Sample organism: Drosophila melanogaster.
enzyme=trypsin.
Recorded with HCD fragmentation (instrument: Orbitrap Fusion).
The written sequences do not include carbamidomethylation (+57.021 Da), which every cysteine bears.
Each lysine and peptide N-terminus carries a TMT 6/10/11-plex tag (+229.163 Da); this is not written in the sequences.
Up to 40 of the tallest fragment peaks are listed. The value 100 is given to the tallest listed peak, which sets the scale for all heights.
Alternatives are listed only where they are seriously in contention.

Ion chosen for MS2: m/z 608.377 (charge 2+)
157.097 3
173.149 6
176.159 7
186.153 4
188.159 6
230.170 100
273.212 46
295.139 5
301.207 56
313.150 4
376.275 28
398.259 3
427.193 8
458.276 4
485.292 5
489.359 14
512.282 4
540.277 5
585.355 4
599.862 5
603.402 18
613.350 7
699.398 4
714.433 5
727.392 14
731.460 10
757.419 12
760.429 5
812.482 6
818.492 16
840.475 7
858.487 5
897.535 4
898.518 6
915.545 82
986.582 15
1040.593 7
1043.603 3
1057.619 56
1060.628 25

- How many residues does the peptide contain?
  It contains 7 residues.

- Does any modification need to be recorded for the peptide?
  Negative.

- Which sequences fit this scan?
  APSQNLK
Estimated confidence: confident
Next best: -

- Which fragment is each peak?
  intact tag = 230.170, a1 = 273.212, internal PSQ-18 = 295.139, b1 = 301.207, internal PSQ = 313.150, y1 = 376.275, b2 = 398.259, internal PSQN = 427.193, y6(2+) = 458.276, b3 = 485.292, y2 = 489.359, internal PSQNL = 540.277, a4 = 585.355, parent-17(2+) = 599.862, y3 = 603.402, b4 = 613.350, a5 = 699.398, y4-17 = 714.433, b5 = 727.392, y4 = 731.460, a6 = 812.482, y5 = 818.492, b6 = 840.475, y6-18 = 897.535, y6-17 = 898.518, y6 = 915.545

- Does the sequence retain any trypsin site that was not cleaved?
  None present.

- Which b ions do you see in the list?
  b1, b2, b3, b4, b5 and b6.

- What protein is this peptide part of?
  LD19715p (TwdlF, Q9VMZ5), residues 178 to 184.